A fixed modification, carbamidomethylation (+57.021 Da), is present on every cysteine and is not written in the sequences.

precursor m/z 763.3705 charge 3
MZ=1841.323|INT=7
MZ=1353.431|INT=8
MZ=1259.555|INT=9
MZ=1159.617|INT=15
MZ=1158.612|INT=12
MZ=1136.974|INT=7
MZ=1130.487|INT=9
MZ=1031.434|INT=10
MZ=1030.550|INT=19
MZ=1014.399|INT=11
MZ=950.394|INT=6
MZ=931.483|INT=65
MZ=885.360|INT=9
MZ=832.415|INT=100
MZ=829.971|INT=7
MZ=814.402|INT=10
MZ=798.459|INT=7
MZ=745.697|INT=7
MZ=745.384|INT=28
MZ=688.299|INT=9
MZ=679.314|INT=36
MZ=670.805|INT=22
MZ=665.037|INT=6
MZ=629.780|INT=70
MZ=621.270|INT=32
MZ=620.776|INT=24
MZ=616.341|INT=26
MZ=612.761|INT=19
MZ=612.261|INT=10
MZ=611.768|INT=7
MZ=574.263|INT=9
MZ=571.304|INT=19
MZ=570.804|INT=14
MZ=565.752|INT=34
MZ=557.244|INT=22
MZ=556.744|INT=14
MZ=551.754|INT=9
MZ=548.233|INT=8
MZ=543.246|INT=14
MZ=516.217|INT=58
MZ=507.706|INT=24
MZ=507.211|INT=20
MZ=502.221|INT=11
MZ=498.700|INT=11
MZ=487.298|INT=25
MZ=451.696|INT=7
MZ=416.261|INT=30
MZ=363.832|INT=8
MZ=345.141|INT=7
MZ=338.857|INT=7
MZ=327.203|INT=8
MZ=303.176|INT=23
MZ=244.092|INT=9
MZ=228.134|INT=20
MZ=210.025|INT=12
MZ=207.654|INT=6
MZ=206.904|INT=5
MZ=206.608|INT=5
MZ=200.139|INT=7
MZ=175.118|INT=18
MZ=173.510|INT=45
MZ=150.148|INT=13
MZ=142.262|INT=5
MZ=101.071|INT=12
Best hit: QGDKEETNEVQVVSEEALQR (confidence 99%)
Modifications: none
Chemical formula: C93H154N28O39
Bonds covered: 12 of 19
Organism: Equus caballus
Observed mass: 2287.090 Da
Peaks accounted for:
a1	101.071
y1	175.118
int. VQ-28	200.139
int. VQ	228.134
int. NE	244.092
y2	303.176
int. VQV	327.203
int. ETN	345.141
y3	416.261
b8^2+	451.696
y4	487.298
b9-18^2+	507.211
b9-17^2+	507.706
b9^2+	516.217
b10-18^2+	556.744
b10^2+	565.752
y10-18^2+	570.804
y10-18^2+ iso1	571.304
y5	616.341
b11-18^2+	620.776
b11-17^2+	621.270
b11^2+	629.780
b12-17^2+	670.805
b12^2+	679.314
y6	745.384
y7-18	814.402
y7	832.415
b8-17	885.360
y8	931.483
b9-17	1014.399
y9	1030.550
b9	1031.434
b10	1130.487
y10	1158.612
y10 iso1	1159.617

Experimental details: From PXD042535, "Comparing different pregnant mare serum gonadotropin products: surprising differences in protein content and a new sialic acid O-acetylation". The sample was sourced from Equus caballus. Sample details: material: pregnant mare serum gonadotropin product; product: company C. Digestion protease: trypsin. Measured on Q Exactive.